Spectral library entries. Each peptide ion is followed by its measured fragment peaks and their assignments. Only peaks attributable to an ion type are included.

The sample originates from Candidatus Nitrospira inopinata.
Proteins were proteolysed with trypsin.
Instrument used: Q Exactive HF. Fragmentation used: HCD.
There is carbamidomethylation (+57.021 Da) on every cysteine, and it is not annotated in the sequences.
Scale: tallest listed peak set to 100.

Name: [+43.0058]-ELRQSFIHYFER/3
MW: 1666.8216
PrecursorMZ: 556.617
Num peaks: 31
120.081 41 Imm-F
136.076 33 Imm-Y
145.061 6 a1
158.093 4 y1-17
173.056 18 b1
175.119 46 y1
273.135 7 internal HY-28
301.130 12 internal HY
304.162 6 y2
329.170 5 b5(2+)
376.181 47 y5(2+)
442.242 5 b3
451.231 34 y3
499.266 8 y11(3+)
499.600 9 y11(3+) M+1
527.776 10 b8(2+)
550.941 7 p-17(3+)
570.300 8 b4
597.267 4 y4-17
614.294 100 y4
629.339 4 a5
639.321 8 b5-18
657.333 25 b5
683.340 4 y10-17(2+)
748.397 6 y11(2+)
751.355 65 y5
776.407 18 a6
804.401 48 b6
864.437 10 y6
889.491 34 a7
917.486 42 b7
Certainty: 90%

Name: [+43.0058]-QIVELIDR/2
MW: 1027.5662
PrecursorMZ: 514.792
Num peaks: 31
72.082 11 Imm-V
84.045 23 Imm-E-18
86.097 11 Imm-L/I
101.072 12 Imm-Q
112.087 2 Imm-R-17
144.077 28 a1
158.093 2 y1-17
172.072 100 b1
175.119 32 y1
185.165 2 internal IV-28
201.124 2 internal VE-28
213.160 2 internal IV
229.119 7 internal VE
243.134 3 internal EL
257.161 1 a2
268.129 11 b2-17
273.120 5 y2-17
285.156 23 b2
290.146 7 y2
324.193 1 internal IVE-18
342.203 7 internal IVE
367.199 6 b3-17
384.225 3 b3
386.204 4 y3-17
403.231 13 y3
455.287 1 internal IVEL
499.288 2 y4-17
627.347 10 y5-18
645.358 49 y5
744.426 49 y6
857.510 27 y7
Certainty: 90%